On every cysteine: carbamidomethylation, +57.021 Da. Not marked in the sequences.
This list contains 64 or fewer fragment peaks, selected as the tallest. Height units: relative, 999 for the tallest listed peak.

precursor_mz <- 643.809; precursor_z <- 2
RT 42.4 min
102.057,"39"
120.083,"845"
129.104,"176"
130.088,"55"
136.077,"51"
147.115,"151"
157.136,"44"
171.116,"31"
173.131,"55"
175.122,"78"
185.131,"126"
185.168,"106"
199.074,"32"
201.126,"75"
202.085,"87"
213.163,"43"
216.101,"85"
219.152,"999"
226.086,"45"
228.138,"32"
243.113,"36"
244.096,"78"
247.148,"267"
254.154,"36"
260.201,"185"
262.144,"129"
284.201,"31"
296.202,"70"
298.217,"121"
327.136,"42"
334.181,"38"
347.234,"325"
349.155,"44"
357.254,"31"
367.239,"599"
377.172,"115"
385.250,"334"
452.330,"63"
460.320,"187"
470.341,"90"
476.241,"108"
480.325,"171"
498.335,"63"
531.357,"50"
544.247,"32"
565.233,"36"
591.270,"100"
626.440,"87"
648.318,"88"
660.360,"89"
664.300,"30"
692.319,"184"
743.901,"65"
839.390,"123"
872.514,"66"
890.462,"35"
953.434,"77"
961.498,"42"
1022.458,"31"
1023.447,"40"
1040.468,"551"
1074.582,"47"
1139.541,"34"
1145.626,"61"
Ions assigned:
| m/z | ion |
|---|---|
| 120.083 | immonium F |
| 129.104 | y1-H2O |
| 130.088 | y1-NH3 |
| 147.115 | y1 |
| 202.085 | internal-SN |
| 219.152 | a2 |
| 247.148 | b2 |
| 262.144 | y2 |
| 334.181 | b3 |
| 349.155 | internal-SNF |
| 377.172 | y3 |
| 476.241 | y4 |
| 591.270 | y5 |
| 692.319 | y6 |
| 839.390 | y7 |
| 953.434 | y8 |
| 1022.458 | y9-H2O |
| 1023.447 | y9-NH3 |
| 1040.468 | y9 |
| 1139.541 | y10 |
Best candidate: FVSNFTDVDDK (prob. 0.99)
Modified residues: none
Calculated mass: 1285.5826 Da
Matched intensity: 51%
Bonds covered: 10 of 10
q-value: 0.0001
Probably mixed in: NETVGNAVALANKPNFDR [z=3] - y1 175.122, b2 244.096, y5 648.318, y7 890.462, y8 961.498, y9 1074.582, y10 1145.626

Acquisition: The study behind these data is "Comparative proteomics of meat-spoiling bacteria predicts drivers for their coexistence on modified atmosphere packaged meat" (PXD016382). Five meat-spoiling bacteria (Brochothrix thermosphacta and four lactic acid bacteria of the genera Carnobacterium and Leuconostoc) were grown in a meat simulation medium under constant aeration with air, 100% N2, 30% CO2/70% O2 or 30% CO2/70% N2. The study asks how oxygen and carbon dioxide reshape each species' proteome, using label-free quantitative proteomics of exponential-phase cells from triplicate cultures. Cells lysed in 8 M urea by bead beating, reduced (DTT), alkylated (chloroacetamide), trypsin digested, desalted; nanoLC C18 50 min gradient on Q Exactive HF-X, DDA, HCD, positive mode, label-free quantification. Experimental condition: material: bacterial cells; medium: meat simulation medium; time: exponential growth phase. Digested with trypsin. MS/MS on Q Exactive HF-X, fragmentation by HCD.